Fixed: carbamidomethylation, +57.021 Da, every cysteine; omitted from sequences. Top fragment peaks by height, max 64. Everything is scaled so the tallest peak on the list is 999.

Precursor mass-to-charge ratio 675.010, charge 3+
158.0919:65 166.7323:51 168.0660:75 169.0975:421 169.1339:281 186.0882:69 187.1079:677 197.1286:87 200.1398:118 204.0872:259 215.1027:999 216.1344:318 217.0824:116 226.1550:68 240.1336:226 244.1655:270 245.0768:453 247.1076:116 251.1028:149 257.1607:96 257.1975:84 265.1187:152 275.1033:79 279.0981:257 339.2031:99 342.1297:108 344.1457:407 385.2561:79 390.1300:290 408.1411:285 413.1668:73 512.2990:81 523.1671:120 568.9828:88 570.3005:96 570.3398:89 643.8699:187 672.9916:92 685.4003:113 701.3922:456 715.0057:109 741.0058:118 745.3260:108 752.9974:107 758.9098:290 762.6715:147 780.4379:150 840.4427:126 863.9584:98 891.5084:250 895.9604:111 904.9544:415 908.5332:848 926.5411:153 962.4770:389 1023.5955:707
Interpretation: VDEYDYSKPIQGQQKKP [very high, 99%]
Modifications: none | Molecular formula: C90H139N23O30 | Intensity explained: 63% | Protein's organism: Mus musculus | Precursor neutral mass: 2022.008 Da | Order not fixed by the main ion series: Y6-K8, I10-Q11, G12-K15, K16-P17
Ions assigned:
158.0919  QG-CO internal
186.0882  QG internal
187.1079  a2
215.1027  b2
216.1344  SK internal
217.0824  DE-CO internal
226.1550  y2-H2O
244.1655  y2
245.0768  DE internal
251.1028  YS internal
257.1607  QK internal
257.1975  KK internal
279.0981  YD internal
339.2031  PIQ internal
344.1457  b3
385.2561  QKK internal
390.1300  DEY-H2O internal
408.1411  DEY internal
512.2990  y9^2
523.1671  DEYD internal
685.4003  y6
701.3922  y12^2
758.9098  y13^2
840.4427  y14^2
895.9604  y15-H2O^2
904.9544  y15^2
926.5411  y8
962.4770  y16^2
1023.5955  y9

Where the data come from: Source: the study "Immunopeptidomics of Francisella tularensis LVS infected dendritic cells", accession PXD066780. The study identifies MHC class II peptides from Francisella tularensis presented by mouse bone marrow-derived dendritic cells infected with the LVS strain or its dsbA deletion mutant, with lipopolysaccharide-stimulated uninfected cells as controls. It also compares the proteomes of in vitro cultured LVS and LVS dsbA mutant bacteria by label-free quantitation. Protease digestion: not performed. Instrument of acquisition: Q Exactive.